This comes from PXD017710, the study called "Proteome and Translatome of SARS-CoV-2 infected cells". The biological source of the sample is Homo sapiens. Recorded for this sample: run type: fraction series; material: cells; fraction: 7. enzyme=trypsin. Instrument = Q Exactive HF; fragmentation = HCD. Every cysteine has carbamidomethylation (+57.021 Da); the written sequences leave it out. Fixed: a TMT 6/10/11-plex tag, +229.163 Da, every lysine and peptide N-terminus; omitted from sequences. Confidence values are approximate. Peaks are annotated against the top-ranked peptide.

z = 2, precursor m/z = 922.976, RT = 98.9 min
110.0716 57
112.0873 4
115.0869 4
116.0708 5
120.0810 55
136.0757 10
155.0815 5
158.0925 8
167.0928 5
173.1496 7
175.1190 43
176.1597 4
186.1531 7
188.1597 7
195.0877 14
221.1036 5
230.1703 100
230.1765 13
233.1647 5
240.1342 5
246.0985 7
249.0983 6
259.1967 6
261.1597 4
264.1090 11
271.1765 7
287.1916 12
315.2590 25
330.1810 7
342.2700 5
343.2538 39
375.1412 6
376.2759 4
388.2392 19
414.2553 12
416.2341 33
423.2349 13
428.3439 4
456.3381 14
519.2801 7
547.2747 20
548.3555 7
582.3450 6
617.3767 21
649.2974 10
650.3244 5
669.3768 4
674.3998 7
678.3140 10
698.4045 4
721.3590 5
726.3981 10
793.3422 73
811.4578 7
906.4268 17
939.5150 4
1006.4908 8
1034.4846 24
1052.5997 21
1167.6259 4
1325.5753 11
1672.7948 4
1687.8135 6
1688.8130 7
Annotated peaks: Imm-H (110.0716), Imm-R-NH3 (112.0873), Imm-F (120.0810), y1-NH3 (158.0925), int HG-CO (167.0928), y1 (175.1190), int HG (195.0877), cleaved tag (230.1703), int LF-CO (233.1647), int GS[Dehydrated]L (240.1342), int HGS[Dehydrated]-H2O (246.0985), a1 (259.1967), int LF (261.1597), int HGS[Dehydrated] (264.1090), y2-NH3 (271.1765), b1 (287.1916), int S[Dehydrated]LF (330.1810), a2 (388.2392), b2 (416.2341), a3 (519.2801), b3 (547.2747), y4 (548.3555), y5 (617.3767), b10²⁺ (649.2974), a4 (650.3244), y6 (674.3998), b4 (678.3140), b5 (793.3422), y7 (811.4578), b6 (906.4268), y8 (939.5150), a7 (1006.4908), b7 (1034.4846), y9 (1052.5997), y10 (1167.6259)
Assignment: GEMMDLQHGS[Dehydrated]LFLR
Confidence in the match: probable
Could also be: none
PTMs: dehydration on S10 | Bonds covered: 11 of 13 | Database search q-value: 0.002 | Taxon: Homo sapiens | Precursor neutral mass: 1843.937 Da | Residues the ladder does not order: L11-L13